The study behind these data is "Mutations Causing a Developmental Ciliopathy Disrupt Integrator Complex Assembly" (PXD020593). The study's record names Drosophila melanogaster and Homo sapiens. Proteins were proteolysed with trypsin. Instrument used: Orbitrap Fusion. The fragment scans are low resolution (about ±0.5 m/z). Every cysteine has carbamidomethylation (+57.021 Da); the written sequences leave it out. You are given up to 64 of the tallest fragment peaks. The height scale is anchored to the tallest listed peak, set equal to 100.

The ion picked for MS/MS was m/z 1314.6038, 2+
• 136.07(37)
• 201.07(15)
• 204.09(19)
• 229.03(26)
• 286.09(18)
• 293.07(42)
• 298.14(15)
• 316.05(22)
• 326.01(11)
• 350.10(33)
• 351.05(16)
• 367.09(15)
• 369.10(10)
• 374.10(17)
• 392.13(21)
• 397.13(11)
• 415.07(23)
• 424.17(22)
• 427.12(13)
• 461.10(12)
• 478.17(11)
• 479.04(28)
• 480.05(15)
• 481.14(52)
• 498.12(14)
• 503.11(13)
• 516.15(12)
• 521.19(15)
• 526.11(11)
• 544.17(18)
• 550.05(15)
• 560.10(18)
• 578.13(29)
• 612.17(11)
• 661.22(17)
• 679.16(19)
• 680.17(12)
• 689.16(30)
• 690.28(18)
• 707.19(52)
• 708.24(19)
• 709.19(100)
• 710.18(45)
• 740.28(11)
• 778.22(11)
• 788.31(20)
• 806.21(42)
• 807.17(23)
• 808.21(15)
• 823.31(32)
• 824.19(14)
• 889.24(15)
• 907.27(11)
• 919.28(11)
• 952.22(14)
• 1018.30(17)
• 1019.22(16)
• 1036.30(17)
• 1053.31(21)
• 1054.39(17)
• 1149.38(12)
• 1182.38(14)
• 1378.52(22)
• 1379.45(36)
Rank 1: EVYEGEVTELTPVETENPMGGYGK - 99%
Formula: C114H174N26O43S; Calculated mass: 2627.1949 Da; Mass error: -0.7 ppm; Intensity explained: 66%; Bond coverage: 20 of 23; Protein's organism: Drosophila melanogaster; Observed mass: 2627.193 Da; Residues the ladder does not order: E1-V2, P12-V13, G23-K24
Peak identities: immonium Y at 136.07; a2 at 201.07; y2 at 204.09; b2 at 229.03; y3-NH3 at 350.10; y3 at 367.09; b3-H2O at 374.10; b3 at 392.13; y4 at 424.17; y5 at 481.14; b4-H2O at 503.11; b4 at 521.19; b5-H2O at 560.10; b5 at 578.13; y6 at 612.17; a6 at 679.16; b6-H2O at 689.16; b6 at 707.19; b6 13C at 708.24; y7 at 709.19; y7 13C at 710.18; y14^2 at 740.28; a7 at 778.22; b7 at 806.21; b7 13C at 807.17; y8 at 823.31; y8 13C at 824.19; b8-H2O at 889.24; b8 at 907.27; y9 at 952.22; b9-H2O at 1018.30; b9 at 1036.30; y10 at 1053.31; y10 13C at 1054.39; b10 at 1149.38; y11 at 1182.38; y13 at 1378.52